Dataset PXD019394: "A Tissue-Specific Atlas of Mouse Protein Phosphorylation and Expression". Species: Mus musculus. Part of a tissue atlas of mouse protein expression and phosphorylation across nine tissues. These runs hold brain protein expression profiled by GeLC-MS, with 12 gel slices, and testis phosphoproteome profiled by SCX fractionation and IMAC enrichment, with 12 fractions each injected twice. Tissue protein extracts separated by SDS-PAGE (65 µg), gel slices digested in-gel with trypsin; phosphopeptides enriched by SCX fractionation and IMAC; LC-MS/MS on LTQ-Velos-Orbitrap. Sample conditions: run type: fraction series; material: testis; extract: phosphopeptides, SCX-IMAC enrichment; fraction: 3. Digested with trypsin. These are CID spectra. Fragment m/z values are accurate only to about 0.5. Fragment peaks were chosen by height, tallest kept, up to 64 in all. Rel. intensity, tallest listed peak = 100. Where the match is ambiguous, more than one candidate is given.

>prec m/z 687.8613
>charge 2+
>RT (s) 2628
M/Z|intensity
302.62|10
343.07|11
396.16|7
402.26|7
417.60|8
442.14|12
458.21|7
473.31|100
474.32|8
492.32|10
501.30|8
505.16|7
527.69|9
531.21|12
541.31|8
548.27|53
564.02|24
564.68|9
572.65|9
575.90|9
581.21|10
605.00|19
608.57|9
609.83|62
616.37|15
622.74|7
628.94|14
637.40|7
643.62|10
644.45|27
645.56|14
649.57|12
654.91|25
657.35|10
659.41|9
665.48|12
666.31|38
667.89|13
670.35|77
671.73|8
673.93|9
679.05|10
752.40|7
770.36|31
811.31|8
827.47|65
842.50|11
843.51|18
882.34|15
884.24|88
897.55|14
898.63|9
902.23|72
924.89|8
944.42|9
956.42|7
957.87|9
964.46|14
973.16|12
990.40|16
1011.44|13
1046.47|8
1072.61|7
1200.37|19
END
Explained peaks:
y3 +VQR 402.26
y4 +A 473.31
y7 +PTV 770.36
y8 +G 827.47
y9 +Y 990.40
y11++ +GN 581.21
y12++ +G 609.83
b5 548.27
b6 +G 605.00
b9 +PTV 902.23
b10 +A 973.16
b11 +V 1072.61
b12 +Q 1200.37
y7-H2O 752.40
b5-NH3 531.21
b9-H2O 884.24
b10-NH3 956.42
p-H2O++ 679.05
y4 M+1 474.32
Call: (carb)-LGGNYGPTVAVQR (fairly high, 85%)
Modifications: carbamylation on the N-terminus; Formula: C59H95N19O19; Bond coverage: 9 of 12; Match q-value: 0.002